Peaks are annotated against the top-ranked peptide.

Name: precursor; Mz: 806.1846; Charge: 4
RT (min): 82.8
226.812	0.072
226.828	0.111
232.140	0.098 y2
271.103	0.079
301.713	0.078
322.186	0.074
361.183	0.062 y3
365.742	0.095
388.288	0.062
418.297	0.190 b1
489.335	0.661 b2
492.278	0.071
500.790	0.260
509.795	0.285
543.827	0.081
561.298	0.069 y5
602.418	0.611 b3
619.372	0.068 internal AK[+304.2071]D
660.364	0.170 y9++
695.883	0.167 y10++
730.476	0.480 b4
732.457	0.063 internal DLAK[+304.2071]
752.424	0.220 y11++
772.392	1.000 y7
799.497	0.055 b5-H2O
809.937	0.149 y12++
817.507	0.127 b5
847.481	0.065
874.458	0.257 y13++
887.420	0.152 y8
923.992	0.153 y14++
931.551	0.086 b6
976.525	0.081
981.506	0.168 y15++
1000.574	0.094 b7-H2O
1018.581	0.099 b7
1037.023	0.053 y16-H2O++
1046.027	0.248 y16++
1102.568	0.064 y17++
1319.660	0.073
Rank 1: [+304.2071]-LALQSNSLEDVEDLAK[+304.2071]DPNSIEGR
ID confidence: 99%
Next best: nothing close
PTMs: a TMTpro tag on the N-terminus and a TMTpro tag on K16; Calculated mass: 3220.7072 Da; Intensity explained: 79%; Bond coverage: 20 of 23; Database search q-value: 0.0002; Protein match: TolQ protein (tolQ, Q6MQI9)

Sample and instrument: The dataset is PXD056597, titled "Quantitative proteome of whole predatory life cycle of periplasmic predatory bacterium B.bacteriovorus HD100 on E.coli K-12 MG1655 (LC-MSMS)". Sample organism: Bdellovibrio bacteriovorus HD100. The proteins had been digested by trypsin. For these measurements the instrument was Orbitrap Fusion Lumos.